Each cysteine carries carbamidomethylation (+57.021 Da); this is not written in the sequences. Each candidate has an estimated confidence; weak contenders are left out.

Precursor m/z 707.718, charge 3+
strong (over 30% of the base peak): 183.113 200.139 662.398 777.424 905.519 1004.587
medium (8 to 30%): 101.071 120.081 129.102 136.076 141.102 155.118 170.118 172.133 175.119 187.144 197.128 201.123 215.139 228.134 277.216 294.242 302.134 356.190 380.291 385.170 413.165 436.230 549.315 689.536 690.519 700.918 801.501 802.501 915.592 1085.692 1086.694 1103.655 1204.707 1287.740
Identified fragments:
immonium Q	101.071
immonium F	120.081
y1	175.119
int. TV-H2O	183.113
a2	200.139
int. TV	201.123
b2	228.134
int. SDV	302.134
b3	356.190
y3	436.230
y4	549.315
y5	662.398
y6	777.424
y7	905.519
y8	1004.587
y9	1103.655
y10	1204.707
y11-CH4SO	1287.740
Possible sequences:
1. NLQSDVLM(+15.99)TVVKDLLNFR (0.99)
Modifications: oxidation on M8; Calculated monoisotopic mass: 2120.1300 Da; Protein's organism: Homo sapiens; Residues the ladder does not order: N1-L2, S4-M8, N16-F17

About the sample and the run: Organism(s): Homo sapiens. The protease used was trypsin. The fragments were produced by HCD.